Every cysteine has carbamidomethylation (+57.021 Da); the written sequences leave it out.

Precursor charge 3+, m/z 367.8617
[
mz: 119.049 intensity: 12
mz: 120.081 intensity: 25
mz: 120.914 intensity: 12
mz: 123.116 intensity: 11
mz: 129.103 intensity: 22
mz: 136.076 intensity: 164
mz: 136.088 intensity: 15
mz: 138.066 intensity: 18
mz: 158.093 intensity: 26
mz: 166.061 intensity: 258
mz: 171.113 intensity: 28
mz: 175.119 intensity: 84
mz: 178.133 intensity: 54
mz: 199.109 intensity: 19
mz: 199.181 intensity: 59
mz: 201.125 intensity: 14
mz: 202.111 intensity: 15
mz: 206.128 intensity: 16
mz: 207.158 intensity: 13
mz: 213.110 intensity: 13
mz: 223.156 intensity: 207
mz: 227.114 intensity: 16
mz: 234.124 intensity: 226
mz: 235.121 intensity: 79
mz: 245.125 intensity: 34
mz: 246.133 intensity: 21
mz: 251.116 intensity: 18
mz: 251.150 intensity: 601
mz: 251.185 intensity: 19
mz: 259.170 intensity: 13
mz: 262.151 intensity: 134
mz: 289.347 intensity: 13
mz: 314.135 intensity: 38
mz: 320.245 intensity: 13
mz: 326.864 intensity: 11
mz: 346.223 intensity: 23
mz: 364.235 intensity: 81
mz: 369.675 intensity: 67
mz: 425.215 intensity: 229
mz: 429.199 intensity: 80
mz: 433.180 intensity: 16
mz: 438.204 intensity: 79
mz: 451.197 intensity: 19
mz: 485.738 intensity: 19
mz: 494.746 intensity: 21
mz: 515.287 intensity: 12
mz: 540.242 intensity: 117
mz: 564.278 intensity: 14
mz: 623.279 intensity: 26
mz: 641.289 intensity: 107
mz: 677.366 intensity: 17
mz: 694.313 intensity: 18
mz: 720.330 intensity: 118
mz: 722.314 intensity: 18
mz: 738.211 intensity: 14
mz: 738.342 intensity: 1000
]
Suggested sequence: LLHPTDYSR (0.99)
Chemical formula: C49H76N14O15
Precursor error: +1.6 ppm
Share of listed intensity explained: 79%
Bond coverage: 8 of 8
Source protein: P-type domain-containing protein (RvY_01015-1, A0A1D1UPJ7)
Residues: 286-294
Precursor neutral mass: 1100.563 Da
Assigned peaks:
[
mz: 119.049 intensity: 12 id: ?
mz: 120.081 intensity: 25 id: ?
mz: 120.914 intensity: 12 id: ?
mz: 123.116 intensity: 11 id: ?
mz: 129.103 intensity: 22 id: ?
mz: 136.076 intensity: 164 id: Y immonium
mz: 136.088 intensity: 15 id: ?
mz: 138.066 intensity: 18 id: ?
mz: 158.093 intensity: 26 id: y1-NH3
mz: 166.061 intensity: 258 id: ?
mz: 171.113 intensity: 28 id: internal PT-CO
mz: 175.119 intensity: 84 id: y1
mz: 178.133 intensity: 54 id: ?
mz: 199.109 intensity: 19 id: internal PT
mz: 199.181 intensity: 59 id: a2
mz: 201.125 intensity: 14 id: ?
mz: 202.111 intensity: 15 id: ?
mz: 206.128 intensity: 16 id: ?
mz: 207.158 intensity: 13 id: ?
mz: 213.110 intensity: 13 id: y3^2
mz: 223.156 intensity: 207 id: internal LH-CO
mz: 227.114 intensity: 16 id: ?
mz: 234.124 intensity: 226 id: ?
mz: 235.121 intensity: 79 id: internal HP
mz: 245.125 intensity: 34 id: y2-NH3
mz: 246.133 intensity: 21 id: ?
mz: 251.116 intensity: 18 id: ?
mz: 251.150 intensity: 601 id: internal LH
mz: 251.185 intensity: 19 id: ?
mz: 259.170 intensity: 13 id: ?
mz: 262.151 intensity: 134 id: y2
mz: 289.347 intensity: 13 id: ?
mz: 314.135 intensity: 38 id: internal PTD
mz: 320.245 intensity: 13 id: ?
mz: 326.864 intensity: 11 id: ?
mz: 346.223 intensity: 23 id: b3-H2O
mz: 364.235 intensity: 81 id: b3
mz: 369.675 intensity: 67 id: y6^2
mz: 425.215 intensity: 229 id: y3
mz: 429.199 intensity: 80 id: y7-H2O^2
mz: 433.180 intensity: 16 id: ?
mz: 438.204 intensity: 79 id: y7^2
mz: 451.197 intensity: 19 id: internal HPTD
mz: 485.738 intensity: 19 id: y8-H2O^2
mz: 494.746 intensity: 21 id: y8^2
mz: 515.287 intensity: 12 id: ?
mz: 540.242 intensity: 117 id: y4
mz: 564.278 intensity: 14 id: ?
mz: 623.279 intensity: 26 id: y5-H2O
mz: 641.289 intensity: 107 id: y5
mz: 677.366 intensity: 17 id: b6
mz: 694.313 intensity: 18 id: ?
mz: 720.330 intensity: 118 id: y6-H2O
mz: 722.314 intensity: 18 id: ?
mz: 738.211 intensity: 14 id: ?
mz: 738.342 intensity: 1000 id: y6
]

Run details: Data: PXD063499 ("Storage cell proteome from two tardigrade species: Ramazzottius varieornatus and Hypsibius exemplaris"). Organisms in this study: Ramazzottius varieornatus and Hypsibius exemplaris. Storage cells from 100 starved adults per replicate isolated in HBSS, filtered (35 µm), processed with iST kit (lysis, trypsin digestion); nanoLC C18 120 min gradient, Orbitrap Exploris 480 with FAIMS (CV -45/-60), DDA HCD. Proteins were subjected to digestion with trypsin. Mass spectrometer: Orbitrap Exploris 480. Fragmentation method: HCD.